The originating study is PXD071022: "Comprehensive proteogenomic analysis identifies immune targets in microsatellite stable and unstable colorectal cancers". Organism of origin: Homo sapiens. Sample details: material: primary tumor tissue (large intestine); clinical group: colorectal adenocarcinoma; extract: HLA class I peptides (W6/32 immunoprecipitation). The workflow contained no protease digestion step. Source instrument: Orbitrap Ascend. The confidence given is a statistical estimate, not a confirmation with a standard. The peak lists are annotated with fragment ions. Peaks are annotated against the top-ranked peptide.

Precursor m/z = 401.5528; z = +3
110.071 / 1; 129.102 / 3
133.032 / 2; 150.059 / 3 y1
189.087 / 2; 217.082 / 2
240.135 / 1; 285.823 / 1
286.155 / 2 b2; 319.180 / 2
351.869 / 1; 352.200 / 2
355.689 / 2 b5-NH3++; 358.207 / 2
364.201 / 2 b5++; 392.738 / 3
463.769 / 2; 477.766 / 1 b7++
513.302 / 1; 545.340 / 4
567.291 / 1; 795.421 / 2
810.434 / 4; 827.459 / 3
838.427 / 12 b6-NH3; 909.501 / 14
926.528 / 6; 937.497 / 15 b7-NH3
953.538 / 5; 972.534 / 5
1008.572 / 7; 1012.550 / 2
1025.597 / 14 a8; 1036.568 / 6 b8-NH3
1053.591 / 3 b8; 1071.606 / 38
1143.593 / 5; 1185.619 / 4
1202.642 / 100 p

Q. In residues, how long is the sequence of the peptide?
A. 9 residues.

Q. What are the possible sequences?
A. RERERQVVM
Estimated confidence: 99%